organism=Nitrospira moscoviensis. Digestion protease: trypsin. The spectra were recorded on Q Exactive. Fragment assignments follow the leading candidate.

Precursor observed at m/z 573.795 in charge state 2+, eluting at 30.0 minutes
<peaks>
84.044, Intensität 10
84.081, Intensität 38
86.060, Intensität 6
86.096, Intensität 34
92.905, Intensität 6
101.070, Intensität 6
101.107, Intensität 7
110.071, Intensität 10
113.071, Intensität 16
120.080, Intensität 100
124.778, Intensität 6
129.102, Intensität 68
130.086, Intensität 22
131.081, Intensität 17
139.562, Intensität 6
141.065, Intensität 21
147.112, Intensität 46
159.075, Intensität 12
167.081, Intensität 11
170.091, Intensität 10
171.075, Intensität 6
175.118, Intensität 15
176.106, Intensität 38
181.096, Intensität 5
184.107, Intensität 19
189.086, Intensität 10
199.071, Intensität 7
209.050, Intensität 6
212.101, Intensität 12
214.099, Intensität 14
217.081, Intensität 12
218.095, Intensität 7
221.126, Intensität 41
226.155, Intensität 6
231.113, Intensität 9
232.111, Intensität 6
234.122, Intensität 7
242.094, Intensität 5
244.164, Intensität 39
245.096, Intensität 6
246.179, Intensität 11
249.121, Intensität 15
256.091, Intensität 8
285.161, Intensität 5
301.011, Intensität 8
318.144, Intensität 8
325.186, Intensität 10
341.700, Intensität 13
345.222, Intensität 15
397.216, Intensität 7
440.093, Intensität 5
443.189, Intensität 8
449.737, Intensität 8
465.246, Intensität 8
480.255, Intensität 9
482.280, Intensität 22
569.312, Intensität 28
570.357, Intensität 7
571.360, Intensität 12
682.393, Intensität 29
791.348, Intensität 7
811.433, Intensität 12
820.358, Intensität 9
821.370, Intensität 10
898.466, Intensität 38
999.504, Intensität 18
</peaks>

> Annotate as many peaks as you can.
84.044 E-18 immonium; 86.096 L/I immonium; 110.071 H immonium; 120.080 F immonium; 171.075 int TS-18; 175.118 y1; 189.086 int TS; 199.071 int SE-18; 217.081 int SE; 221.126 a2; 231.113 b2-18; 249.121 b2; 285.161 y5^2+; 318.144 b3-18; 341.700 y6^2+; 345.222 y3; 397.216 y7-18^2+; 449.737 y8^2+; 482.280 y4; 569.312 y5; 682.393 y6; 811.433 y7; 898.466 y8; 999.504 y9

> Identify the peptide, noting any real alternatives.
1. FTSELSHGLR	0.99

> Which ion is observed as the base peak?
You are looking at F immonium at m/z 120.080, which corresponds to the immonium ion of phenylalanine.

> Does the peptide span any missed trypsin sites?
None present.

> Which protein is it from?
DNA-binding transcriptional regulator, tetR-type (NITMOv2_4232, A0A0K2GI50), residues 68 to 77.